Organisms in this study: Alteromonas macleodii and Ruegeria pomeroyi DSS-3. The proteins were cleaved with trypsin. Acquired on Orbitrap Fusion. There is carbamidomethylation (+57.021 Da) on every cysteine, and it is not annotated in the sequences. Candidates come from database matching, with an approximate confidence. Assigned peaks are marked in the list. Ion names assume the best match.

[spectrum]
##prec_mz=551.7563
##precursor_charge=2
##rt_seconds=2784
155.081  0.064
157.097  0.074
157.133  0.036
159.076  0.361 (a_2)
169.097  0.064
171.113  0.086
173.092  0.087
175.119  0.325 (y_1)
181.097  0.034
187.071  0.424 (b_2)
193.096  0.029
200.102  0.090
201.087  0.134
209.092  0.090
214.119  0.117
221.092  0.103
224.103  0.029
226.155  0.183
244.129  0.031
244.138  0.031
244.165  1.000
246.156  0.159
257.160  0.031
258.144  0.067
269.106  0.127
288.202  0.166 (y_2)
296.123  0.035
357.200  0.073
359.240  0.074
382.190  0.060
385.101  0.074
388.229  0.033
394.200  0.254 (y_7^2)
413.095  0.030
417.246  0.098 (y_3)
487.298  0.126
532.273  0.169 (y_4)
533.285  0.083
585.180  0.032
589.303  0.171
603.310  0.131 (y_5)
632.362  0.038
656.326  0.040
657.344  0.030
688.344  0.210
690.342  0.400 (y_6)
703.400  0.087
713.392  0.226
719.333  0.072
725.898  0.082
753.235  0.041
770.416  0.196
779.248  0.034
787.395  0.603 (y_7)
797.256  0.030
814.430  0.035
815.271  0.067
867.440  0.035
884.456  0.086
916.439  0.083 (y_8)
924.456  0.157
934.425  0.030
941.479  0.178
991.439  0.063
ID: GEEPSADEIR - 65% / GEEPSADELR - 35%
These differ only by I and L, which have the same mass.